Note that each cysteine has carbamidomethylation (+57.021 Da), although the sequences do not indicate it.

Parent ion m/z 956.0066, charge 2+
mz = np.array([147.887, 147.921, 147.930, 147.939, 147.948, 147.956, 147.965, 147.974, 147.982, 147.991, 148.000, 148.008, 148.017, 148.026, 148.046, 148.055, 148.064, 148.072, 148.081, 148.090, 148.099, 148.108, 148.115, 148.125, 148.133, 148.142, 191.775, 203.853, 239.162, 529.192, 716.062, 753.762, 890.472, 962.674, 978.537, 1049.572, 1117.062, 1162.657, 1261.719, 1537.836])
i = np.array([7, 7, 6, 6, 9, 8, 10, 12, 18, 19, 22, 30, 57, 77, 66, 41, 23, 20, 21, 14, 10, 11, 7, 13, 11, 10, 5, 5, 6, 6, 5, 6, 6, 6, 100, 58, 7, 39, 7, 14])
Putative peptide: EMIFEVLAPLAENDAIK(+8) [leaning]
Peak assignments:
- y9, 978.537
- y10, 1049.572
- y11, 1162.657
- y14, 1537.836
- y12, 1261.719

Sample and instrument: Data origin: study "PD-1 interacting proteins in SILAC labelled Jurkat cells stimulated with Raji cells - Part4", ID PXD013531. Organism of origin: Homo sapiens. Sample details: strain: Jurkat T cells with heavy-labelled Raji B cells; material: PD-1-OST affinity-purified complexes from cell lysate; extract: Strep-Tactin affinity purification. The proteins had been digested by trypsin. The instrument used was Orbitrap Fusion Lumos. The peak lists were processed by MaxQuant, which moves fragments of known charge to their 1+ m/z.